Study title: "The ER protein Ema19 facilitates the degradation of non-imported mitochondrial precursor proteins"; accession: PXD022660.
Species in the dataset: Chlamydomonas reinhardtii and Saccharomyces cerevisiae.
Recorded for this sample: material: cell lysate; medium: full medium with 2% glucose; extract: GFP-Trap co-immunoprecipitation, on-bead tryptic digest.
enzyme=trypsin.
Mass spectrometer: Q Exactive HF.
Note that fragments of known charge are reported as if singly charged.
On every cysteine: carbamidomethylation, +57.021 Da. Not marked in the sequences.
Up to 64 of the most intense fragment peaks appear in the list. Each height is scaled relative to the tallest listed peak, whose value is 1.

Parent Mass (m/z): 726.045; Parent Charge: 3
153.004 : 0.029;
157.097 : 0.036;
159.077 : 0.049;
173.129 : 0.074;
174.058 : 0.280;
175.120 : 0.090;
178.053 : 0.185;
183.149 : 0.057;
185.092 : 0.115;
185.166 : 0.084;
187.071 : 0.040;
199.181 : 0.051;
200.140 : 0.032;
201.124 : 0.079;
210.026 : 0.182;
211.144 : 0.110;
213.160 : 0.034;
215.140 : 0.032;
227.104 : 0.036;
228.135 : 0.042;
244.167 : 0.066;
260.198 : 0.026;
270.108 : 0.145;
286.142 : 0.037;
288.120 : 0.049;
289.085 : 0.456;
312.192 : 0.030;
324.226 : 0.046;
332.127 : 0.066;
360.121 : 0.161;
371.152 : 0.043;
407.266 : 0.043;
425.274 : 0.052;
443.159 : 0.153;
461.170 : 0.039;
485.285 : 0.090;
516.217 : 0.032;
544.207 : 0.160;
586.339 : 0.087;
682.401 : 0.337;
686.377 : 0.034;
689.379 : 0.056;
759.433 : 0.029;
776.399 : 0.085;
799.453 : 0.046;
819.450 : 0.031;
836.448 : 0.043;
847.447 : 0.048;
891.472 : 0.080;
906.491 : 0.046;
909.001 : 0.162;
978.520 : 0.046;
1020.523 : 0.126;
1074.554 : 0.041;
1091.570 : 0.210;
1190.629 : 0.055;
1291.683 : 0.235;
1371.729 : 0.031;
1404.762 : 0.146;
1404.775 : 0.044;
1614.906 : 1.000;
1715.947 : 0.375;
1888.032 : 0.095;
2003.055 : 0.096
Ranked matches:
- (ac)-MDATTPLLTVANSHPARNPK: 0.99
Modifications: acetylation on the N-terminus
Molecular formula: C93H154N28O30S
Monoisotopic mass: 2175.1106 Da
Intensity explained: 73%
Bond coverage: 15 of 19
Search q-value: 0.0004
From protein: Vacuolar calcium ion transporter (VCX1, Q99385)
Observed mass: 2175.113 Da
Stretches of unproven order: P15-N18, P19-K20
Matched peaks: y2+ at 244.167; y6+ at 682.401; y7+ at 819.450; y8+ at 906.491; y9+ at 1020.523; y10+ at 1091.570; y11+ at 1190.629; y12+ at 1291.683; y13+ at 1404.775; y14++ at 759.433; y15+ at 1614.906; y16+ at 1715.947; y17++ at 909.001; y18+ at 1888.032; y19+ at 2003.055; b1+ at 174.058; b2+ at 289.085; b3+ at 360.121; b4+ at 461.170; y10-NH3+ at 1074.554; y15-NH3++ at 799.453; b4-H2O+ at 443.159; b5-H2O+ at 544.207; a3+ at 332.127; internal DA-CO at 159.077; internal TV-CO at 173.129; internal PL-CO at 183.149; internal DA at 187.071; internal TV at 201.124; internal PL at 211.144; internal LT at 215.140; internal DAT-H2O at 270.108; internal DAT at 288.120; internal TPL at 312.192; internal PLL at 324.226; internal TPLL at 425.274